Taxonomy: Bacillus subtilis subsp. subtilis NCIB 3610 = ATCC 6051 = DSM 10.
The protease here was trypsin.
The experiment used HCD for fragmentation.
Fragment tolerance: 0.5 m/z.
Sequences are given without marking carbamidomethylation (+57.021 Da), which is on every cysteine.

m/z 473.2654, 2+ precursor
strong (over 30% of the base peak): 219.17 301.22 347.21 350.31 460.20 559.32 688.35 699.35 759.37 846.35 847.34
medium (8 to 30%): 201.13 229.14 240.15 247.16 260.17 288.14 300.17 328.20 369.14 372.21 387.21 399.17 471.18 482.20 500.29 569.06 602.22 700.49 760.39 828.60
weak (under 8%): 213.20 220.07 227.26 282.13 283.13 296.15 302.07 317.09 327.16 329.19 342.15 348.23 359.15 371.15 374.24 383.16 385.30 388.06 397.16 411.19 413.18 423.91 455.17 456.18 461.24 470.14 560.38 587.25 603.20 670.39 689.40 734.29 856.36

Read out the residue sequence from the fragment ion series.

With m/z 473.2654 and charge 2+, the precursor has a neutral mass of 944.516 Da.

The y-ion series, read from the C-terminus, with a start of 19.018 (water plus a proton):
y 301.22: +282.20 = residues left unassigned
y 372.21: +70.99 = A
y 471.18: +98.97 = V
y 602.22: +131.04 = M
y 699.35: +97.13 = P
y 846.35: +147.00 = F
Mass difference, last y ion to MH+: 99.17 = V

What the steps support is VFPMVA[gap 282.20]; they leave the rest open.

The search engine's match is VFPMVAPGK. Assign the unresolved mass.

PGK weighs 282.169, for the gap of 282.20.
The whole peptide comes to 944.515 Da, against 944.516 measured.

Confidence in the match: very strong, 99%
Peaks accounted for: y(3) 301.22; y(4) 372.21; y(5) 471.18; y(6) 602.22; y(7) 699.35; y(7) 2+ 350.31; y(8) 846.35; b(2) 247.16; b(2)-H2O 229.14; a(2) 219.17; y(6) M+1 603.20; y(7) M+1 700.49; y(8) M+1 847.34